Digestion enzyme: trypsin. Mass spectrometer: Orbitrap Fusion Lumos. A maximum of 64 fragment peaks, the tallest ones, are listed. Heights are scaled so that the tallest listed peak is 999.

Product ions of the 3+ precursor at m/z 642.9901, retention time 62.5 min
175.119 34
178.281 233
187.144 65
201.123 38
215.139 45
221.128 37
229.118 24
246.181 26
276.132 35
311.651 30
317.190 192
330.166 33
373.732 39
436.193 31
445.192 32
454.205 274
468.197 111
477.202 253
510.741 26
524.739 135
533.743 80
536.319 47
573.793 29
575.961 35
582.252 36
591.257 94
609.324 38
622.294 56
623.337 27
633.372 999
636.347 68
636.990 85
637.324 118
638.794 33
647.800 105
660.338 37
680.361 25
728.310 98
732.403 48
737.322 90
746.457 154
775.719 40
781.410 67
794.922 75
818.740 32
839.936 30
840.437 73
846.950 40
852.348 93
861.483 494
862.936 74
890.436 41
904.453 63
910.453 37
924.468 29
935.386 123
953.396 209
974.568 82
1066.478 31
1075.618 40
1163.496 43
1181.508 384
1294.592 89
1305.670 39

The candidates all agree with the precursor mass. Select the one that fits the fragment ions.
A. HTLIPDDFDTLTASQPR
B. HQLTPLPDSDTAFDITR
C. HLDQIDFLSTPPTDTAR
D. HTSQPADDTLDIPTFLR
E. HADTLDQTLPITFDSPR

D. Matches among the b and y ions: 1 for A, 1 for B, 3 for C, 24 for D and 1 for E.

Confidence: confident
Annotated peaks: y1 175.119; internal TL-CO 187.144; internal LD-CO 201.123; internal TL 215.139; internal LD 229.118; b5^2 276.132; b6^2 311.651; y5^2 317.190; internal DTL 330.166; y6^2 373.732; b4-H2O 436.193; internal DDTL 445.192; b4 454.205; b9-H2O^2 468.197; b9^2 477.202; b10-H2O^2 524.739; b10^2 533.743; y4 536.319; b11-H2O^2 582.252; b11^2 591.257; b6 622.294; y5 633.372; precursor-H2O^3 636.990; precursor-H2O^3 iso1 637.324; b12-H2O^2 638.794; b12^2 647.800; b7 737.322; y6 746.457; b8 852.348; y7 861.483; b9-H2O 935.386; b9 953.396; y8 974.568; b10 1066.478; y9 1075.618; b11-H2O 1163.496; b11 1181.508; b12 1294.592; y11 1305.670